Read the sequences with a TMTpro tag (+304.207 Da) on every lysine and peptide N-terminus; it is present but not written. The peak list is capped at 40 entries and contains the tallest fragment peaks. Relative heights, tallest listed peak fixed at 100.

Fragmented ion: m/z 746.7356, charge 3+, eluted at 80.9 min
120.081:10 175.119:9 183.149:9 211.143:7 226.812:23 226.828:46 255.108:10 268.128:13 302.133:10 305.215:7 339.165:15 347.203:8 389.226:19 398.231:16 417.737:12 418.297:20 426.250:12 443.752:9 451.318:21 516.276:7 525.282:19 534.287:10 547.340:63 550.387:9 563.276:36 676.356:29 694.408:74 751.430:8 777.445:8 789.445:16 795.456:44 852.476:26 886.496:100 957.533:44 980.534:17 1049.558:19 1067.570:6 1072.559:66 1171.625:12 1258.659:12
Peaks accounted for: [(175.119, "y1 +R"), (347.203, "y3 +TA"), (563.276, "y5 +SE"), (676.356, "y6 +L"), (789.445, "y7 +L"), (886.496, "y8 +P"), (443.752, "y8^2+"), (957.533, "y9 +A"), (1072.559, "y10 +D"), (1171.625, "y11 +V"), (1258.659, "y12 +S"), (418.297, "b1 +L"), (547.340, "b2 +E"), (694.408, "b3 +F"), (795.456, "b4 +T"), (852.476, "b5 +G"), (980.534, "b6 +Q"), (1067.570, "b7 +S"), (777.445, "b4-18"), (1049.558, "b7-18"), (183.149, "int. PL-28"), (211.143, "int. PL"), (302.133, "int. SVD"), (120.081, "imm F"), (305.215, "tag ion")]
Putative peptide: LEFTGQSVDAPLLSETAR (confident)
Molecular formula: C92[13C]7H161N23[15N]2O33
Monoisotopic mass: 2237.1864 Da
Share of listed intensity explained: 73%
Bonds covered: 15 of 17
Stretches of unproven order: S14-E15, T16-A17

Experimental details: Protease: trypsin. Spectra were acquired on Orbitrap Fusion Lumos.